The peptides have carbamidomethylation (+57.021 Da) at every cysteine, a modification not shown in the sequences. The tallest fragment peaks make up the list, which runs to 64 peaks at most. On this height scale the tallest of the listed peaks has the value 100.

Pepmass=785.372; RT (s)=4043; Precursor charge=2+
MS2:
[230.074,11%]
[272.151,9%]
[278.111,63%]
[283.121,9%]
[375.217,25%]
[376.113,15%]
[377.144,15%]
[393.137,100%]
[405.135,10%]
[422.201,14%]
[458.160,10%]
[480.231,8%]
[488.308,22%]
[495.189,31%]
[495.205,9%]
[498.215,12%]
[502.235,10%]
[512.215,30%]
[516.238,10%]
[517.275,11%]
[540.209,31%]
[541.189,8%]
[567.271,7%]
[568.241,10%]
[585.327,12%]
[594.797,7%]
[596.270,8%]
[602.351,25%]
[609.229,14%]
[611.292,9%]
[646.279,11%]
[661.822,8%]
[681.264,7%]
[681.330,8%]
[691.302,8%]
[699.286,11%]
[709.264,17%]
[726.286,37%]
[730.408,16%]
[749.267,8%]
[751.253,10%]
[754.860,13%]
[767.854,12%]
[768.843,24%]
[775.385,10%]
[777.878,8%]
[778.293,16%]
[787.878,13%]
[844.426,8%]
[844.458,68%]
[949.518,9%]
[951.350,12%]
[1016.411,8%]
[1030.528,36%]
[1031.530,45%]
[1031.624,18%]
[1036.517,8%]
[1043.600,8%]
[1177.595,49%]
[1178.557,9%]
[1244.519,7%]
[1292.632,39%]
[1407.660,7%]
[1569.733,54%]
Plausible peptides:
#1 YNDFWNQNIDIK - confident, 99%
Modifications: none
Calculated mass: 1568.7260 Da
Share of listed intensity explained: 61%
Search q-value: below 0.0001
Observed mass: 1568.729 Da
Order not shown by the fragments: Y1-N2, D10-K12
Annotated peaks:
393.137 → b3
844.458 → y7
278.111 → b2
1569.733 → precursor
1177.595 → y9
1031.530 → y8 iso1
1292.632 → y10
726.286 → b5
1030.528 → y8
540.209 → b4
512.215 → a4
375.217 → y3
602.351 → y5
488.308 → y4
709.264 → b5-NH3
730.408 → y6
377.144 → int(NDF)
376.113 → b3-NH3
951.350 → b7-NH3
585.327 → y5-NH3
230.074 → int(ND)

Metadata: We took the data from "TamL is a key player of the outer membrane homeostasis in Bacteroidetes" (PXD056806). Sample origin: Flavobacterium johnsoniae. Recorded for this sample: medium: CYE medium. The protease here was trypsin. Which instrument? timsTOF Pro.